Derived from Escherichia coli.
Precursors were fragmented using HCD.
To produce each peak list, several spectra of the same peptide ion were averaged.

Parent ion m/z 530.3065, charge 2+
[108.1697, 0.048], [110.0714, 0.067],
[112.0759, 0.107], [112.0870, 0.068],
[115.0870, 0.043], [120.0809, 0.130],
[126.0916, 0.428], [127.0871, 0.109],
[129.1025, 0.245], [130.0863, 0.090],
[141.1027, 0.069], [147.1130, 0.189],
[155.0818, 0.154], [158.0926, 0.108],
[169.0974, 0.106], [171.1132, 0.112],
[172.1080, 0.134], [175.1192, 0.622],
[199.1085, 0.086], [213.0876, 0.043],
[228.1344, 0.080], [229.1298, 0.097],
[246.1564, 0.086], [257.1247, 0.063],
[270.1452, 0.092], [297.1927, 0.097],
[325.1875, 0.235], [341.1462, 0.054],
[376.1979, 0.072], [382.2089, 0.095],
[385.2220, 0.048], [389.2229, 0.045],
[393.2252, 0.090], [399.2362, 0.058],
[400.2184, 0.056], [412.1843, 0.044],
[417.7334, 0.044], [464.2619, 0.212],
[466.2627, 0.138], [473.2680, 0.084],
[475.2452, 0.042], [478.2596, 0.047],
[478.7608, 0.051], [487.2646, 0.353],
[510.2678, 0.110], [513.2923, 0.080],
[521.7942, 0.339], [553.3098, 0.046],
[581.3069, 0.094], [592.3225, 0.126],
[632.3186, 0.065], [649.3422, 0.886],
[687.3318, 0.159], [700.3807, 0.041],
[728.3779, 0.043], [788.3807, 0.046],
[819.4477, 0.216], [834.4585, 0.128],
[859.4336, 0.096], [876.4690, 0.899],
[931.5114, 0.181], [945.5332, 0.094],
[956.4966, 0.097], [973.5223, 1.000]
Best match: KPGKGQAFAR
Chance of being right: 99%
Mods: none
Chemical formula: C47H78N16O12
Calculated monoisotopic mass: 1058.5985 Da
Intensity explained: 36%
Cleavages seen: 9 of 9
From protein: Elongation factor P (efp, P0A6N4)
Position in protein: 31-40
Fragment assignments:
649.3422: y(6)
175.1192: y(1)
521.7942: prec-NH3^2
464.2619: y(4)
931.5114: y(9)
466.2627: y(9)^2
120.0809: immonium F
834.4585: y(8)
592.3225: y(5)
158.0926: y(1)-NH3
229.1298: y(2)-NH3
393.2252: y(3)
246.1564: y(2)
376.1979: y(3)-NH3
112.0870: immonium R-NH3
632.3186: y(6)-NH3
257.1247: int GQA
385.2220: int KGQA
389.2229: y(7)^2
417.7334: y(8)^2